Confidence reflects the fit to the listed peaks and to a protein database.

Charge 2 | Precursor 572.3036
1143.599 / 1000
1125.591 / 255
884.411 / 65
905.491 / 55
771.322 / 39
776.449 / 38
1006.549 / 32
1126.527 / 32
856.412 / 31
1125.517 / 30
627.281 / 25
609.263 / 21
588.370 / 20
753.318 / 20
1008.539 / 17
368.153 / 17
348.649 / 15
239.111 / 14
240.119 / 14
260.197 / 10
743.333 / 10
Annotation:
mz,ion
260.20,y2
588.37,y6
776.45,y8
905.49,y9
1006.55,y10
239.11,b2
368.15,b3
627.28,b6
771.32,b8
884.41,b9
609.26,b6-H2O
348.65,b7-H2O++
753.32,b8-H2O
743.33,a8
856.41,a9
1143.60,prec
Rank 1: HTESTASGIIK - 99%
Modified residues: none
Formula: C48H82N14O18
Calculated monoisotopic mass: 1142.5932 Da
Mass error: -0.4 ppm
Share of listed intensity explained: 80%
Backbone bonds with an ion: 7 of 10
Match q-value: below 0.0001
From protein: Actin cytoskeleton-regulatory complex protein SLA1 (SLA1, P32790)
Protein positions: 418-428
Protein's organism: Saccharomyces cerevisiae
Neutral mass: 1142.593 Da
Residues the ladder does not order: S4-T5, S7-G8, I10-K11

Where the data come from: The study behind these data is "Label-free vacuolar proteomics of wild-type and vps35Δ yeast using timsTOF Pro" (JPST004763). Material from Saccharomyces cerevisiae was analysed. Protease: trypsin. The instrument in this experiment was timsTOF Pro.